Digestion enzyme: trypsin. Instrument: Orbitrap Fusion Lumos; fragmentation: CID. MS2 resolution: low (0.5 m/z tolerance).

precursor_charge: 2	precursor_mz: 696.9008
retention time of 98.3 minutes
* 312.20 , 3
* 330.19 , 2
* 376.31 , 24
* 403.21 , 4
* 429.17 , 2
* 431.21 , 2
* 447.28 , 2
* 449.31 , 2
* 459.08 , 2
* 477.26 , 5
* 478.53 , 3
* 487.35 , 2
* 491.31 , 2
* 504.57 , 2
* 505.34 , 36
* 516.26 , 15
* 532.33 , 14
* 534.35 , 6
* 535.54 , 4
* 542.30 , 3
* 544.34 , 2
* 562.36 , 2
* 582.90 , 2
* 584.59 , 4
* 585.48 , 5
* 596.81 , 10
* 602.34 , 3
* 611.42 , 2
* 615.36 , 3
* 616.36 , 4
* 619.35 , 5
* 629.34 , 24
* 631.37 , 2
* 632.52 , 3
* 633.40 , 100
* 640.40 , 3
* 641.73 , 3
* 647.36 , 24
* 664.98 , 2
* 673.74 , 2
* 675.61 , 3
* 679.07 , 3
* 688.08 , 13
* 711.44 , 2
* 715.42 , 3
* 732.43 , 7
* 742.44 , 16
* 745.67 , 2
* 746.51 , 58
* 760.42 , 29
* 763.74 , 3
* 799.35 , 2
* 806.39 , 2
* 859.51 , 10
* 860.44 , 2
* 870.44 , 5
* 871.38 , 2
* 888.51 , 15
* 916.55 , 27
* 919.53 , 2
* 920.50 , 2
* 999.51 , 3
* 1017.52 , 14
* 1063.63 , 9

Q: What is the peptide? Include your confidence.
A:
  LSEFGLIQEK(tmt) (99%)

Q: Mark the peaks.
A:
m/z 376.31: y1
m/z 505.34: y2
m/z 633.40: y3
m/z 746.51: y4
m/z 859.51: y5
m/z 916.55: y6
m/z 1063.63: y7
m/z 532.33: y7++
m/z 596.81: y8++
m/z 640.40: y9++
m/z 330.19: b3
m/z 477.26: b4
m/z 534.35: b5
m/z 647.36: b6
m/z 760.42: b7
m/z 888.51: b8
m/z 1017.52: b9
m/z 615.36: y3-H2O
m/z 616.36: y3-NH3
m/z 312.20: b3-H2O
m/z 516.26: b5-H2O
m/z 629.34: b6-H2O
m/z 742.44: b7-H2O
m/z 870.44: b8-H2O
m/z 999.51: b9-H2O
m/z 449.31: a4
m/z 619.35: a6
m/z 732.43: a7
m/z 688.08: precursor-H2O++
m/z 860.44: y5 isotope

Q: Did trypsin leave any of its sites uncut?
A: None were missed.

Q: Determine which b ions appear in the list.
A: b3, b4, b5, b6, b7, b8 and b9.

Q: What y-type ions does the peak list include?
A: y1, y2, y3, y4, y5, y6, y7, y8 and y9.